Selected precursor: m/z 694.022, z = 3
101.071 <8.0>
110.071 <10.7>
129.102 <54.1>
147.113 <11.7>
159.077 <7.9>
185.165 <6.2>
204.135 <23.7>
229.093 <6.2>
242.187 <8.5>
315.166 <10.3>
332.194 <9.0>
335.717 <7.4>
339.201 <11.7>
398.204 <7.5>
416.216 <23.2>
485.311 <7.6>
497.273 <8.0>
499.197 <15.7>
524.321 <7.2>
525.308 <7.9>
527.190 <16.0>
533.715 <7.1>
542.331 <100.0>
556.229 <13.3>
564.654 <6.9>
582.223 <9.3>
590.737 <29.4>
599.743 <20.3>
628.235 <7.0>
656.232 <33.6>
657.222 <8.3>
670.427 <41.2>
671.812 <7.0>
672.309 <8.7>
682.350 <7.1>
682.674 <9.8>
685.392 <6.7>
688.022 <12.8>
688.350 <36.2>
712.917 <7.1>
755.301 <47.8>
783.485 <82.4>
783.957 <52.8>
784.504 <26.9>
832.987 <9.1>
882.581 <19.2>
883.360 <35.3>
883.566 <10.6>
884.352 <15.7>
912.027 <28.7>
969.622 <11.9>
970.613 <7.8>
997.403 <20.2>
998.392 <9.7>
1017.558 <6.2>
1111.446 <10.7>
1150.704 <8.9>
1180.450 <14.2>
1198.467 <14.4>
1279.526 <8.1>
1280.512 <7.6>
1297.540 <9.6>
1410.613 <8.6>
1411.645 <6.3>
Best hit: (pyro)-QYDHEVQNNSVIKPLQGK (confidence 99%)
Modifications: cyclisation to pyroglutamate on the N-terminus | Formula: C91H142N26O30 | Calculated monoisotopic mass: 2079.0385 Da | Cleavages seen: 13 of 17 | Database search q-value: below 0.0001 | Source protein: Phosphoribosylformylglycinamidine synthase subunit PurL (purL, Q6M0T9) | Residues the ladder does not order: Q1-H4, P14-L15
Peaks accounted for: 101.071 Imm-Q, 110.071 Imm-H, 129.102 y1-H2O, 147.113 y1, 204.135 y2, 229.093 internal-NN, 242.187 internal-IK, 315.166 y3-NH3, 332.194 y3, 335.717 y6^2, 339.201 internal-PLQ, 485.311 y9^2, 499.197 a4, 525.308 y5-NH3, 527.190 b4, 542.331 y5, 556.229 b9^2, 590.737 b10-H2O^2, 599.743 b10^2, 628.235 a5, 656.232 b5, 670.427 y6, 688.022 prec-H2O^3, 688.350 prec-NH3^3, 712.917 y13^2, 755.301 b6, 882.581 y8, 883.360 b7, 997.403 b8, 1111.446 b9, 1279.526 b11-H2O, 1280.512 b11-NH3, 1297.540 b11

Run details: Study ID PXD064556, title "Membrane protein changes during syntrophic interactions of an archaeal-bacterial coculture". Species listed for the study: Nitratidesulfovibrio vulgaris str. Hildenborough and Methanococcus maripaludis S2. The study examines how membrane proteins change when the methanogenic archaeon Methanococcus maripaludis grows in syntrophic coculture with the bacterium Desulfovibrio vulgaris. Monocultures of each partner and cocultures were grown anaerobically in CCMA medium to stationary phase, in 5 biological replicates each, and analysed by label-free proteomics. Digest: trypsin. Spectra were recorded on Orbitrap Exploris 480 using HCD fragmentation.